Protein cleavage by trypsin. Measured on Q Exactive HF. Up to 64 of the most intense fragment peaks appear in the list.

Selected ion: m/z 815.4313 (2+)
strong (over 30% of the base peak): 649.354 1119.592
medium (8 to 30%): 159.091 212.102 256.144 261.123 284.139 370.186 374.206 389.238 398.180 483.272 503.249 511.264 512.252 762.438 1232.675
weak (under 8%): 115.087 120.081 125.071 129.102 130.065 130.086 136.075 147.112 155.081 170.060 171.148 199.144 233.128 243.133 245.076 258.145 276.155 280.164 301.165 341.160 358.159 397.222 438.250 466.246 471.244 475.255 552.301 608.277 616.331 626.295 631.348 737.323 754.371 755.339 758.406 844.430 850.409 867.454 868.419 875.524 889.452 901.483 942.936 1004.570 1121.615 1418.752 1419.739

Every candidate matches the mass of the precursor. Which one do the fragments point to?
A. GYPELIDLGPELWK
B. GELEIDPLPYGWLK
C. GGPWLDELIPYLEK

Option C, GGPWLDELIPYLEK.

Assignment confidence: 99%
Fragment assignments: 147.112 (y1); 276.155 (y2); 389.238 (y3); 552.301 (y4); 649.354 (y5); 762.438 (y6); 875.524 (y7); 1004.570 (y8); 1119.592 (y9); 1232.675 (y10); 1418.752 (y11); 758.406 (y12(2+)); 212.102 (b3); 398.180 (b4); 511.264 (b5); 626.295 (b6); 755.339 (b7); 868.419 (b8); 129.102 (y1-H2O); 130.086 (y1-NH3); 258.145 (y2-H2O); 631.348 (y5-H2O); 608.277 (b6-H2O); 737.323 (b7-H2O); 850.409 (b8-H2O); 370.186 (a4); 483.272 (a5); 155.081 (internal GP); 233.128 (internal PY-CO); 243.133 (internal EL); 245.076 (internal DE); 256.144 (internal PW-CO); 261.123 (internal PY); 284.139 (internal PW); 341.160 (internal GPW); 358.159 (internal LDE); 374.206 (internal IPY); 397.222 (internal PWL); 471.244 (internal LDEL); 503.249 (internal PYLE); 512.252 (internal PWLD); 754.371 (internal PWLDEL); 136.075 (immonium Y); 159.091 (immonium W)